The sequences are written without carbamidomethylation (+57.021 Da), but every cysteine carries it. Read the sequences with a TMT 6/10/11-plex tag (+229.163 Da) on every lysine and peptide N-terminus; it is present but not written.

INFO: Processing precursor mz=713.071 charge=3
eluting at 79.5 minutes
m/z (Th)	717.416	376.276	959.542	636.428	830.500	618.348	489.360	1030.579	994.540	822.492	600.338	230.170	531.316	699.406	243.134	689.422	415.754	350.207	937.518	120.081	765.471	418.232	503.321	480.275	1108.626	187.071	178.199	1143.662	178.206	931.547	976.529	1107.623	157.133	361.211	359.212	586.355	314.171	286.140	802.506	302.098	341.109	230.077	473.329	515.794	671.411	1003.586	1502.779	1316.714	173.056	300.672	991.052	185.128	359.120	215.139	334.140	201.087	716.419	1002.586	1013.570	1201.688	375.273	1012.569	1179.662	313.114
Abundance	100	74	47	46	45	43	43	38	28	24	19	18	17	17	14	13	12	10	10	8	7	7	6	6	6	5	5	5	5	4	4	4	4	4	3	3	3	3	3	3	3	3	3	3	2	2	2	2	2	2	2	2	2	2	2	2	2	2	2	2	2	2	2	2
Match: MGISVLEALGDGEFIK
Assignment confidence: confident, 99%
Elemental formula: C91[13C]8H163N19[15N]2O28S
Calculated mass: 2136.1906 Da
Share of listed intensity explained: 90%
Cleavages seen: 15 of 15
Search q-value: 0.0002
Protein match: Phosphoenolpyruvate carboxykinase, cytosolic [GTP] (Pck1, Q9Z2V4)
Position in protein: 176-191
Protein's organism: Mus musculus
Order not fixed by the main ion series: none
Fragment matches: y1 376.276; y2 489.360; y3 636.428; y4 765.471; y5 822.492; y6 937.518; y7 994.540; y8 1107.623; b1 361.211; b2 418.232; b3 531.316; b4 618.348; b5 717.416; b6 830.500; b7 959.542; b8 1030.579; b9 1143.662; y7-H2O 976.529; b4-H2O 600.338; b5-H2O 699.406; b8-H2O 1012.569; a3 503.321; a5 689.422; a6 802.506; a7 931.547; a8 1002.586; int AL-CO 157.133; int GD 173.056; int AL 185.128; int GE 187.071; int EA 201.087; int LE-CO 215.139; int GDG 230.077; int LE 243.134; int LGD 286.140; int DGE 302.098; int LEA 314.171; int GEF 334.140; int GDGE 359.120; F immonium 120.081; whole tag 230.170; b8-H2O isotope 1013.570; y8 isotope 1108.626

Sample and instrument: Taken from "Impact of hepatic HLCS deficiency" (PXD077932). The sample was sourced from Mus musculus. Conditions of this sample: run type: fraction series; material: liver; genotype: Hlcs floxed; time: 24 h fasted; tmt mix: eGFP-injected control and iCre-injected Hlcs liver knockout; fraction: 11. Digestion enzyme: trypsin. Setup: Orbitrap Fusion Lumos, HCD.